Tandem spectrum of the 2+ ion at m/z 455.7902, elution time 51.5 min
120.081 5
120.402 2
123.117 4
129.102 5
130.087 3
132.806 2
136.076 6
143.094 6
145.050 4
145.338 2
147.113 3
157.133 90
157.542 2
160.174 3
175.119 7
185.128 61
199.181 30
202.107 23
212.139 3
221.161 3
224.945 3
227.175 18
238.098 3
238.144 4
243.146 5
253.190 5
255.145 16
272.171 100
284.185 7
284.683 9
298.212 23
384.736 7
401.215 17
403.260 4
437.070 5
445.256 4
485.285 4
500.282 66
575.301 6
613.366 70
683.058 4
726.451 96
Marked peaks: y2 at 272.171 | y6 at 726.451 | a2 at 157.133 | y5 at 613.366 | y4 at 500.282 | b2 at 185.128 | IL-CO internal at 199.181 | b3 at 298.212 | IL internal at 227.175 | y3 at 401.215 | y2-NH3 at 255.145 | y1 at 175.119
Proposed peptide: AILLVEPR - high, 99%
Modified residues: none; Monoisotopic mass: 909.5648 Da; Precursor mass error: +1.2 ppm; Bonds covered: 6 of 7; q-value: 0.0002; Protein match: ATP-dependent RNA helicase DeaD (deaD, A0A2K8UFI2); Location: 454-461; Species: Candidatus Thiodictyon; Neutral mass: 909.566 Da; Order not fixed by the main ion series: A1-I2

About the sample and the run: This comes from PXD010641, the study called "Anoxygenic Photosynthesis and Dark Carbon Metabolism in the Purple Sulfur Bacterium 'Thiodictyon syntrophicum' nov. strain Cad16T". The sample was obtained from Candidatus Thiodictyon syntrophicum str. Cad16. Recorded for this sample: strain: Cad16T; genome: GCA_002813775.1; material: cells from in situ dialysis bag culture; medium: autotrophic Pfennig's medium II; setting: Lake Cadagno chemocline, in situ. The protein sample was treated with trypsin for digestion. The instrument was Q Exactive, and the fragmentation method was HCD.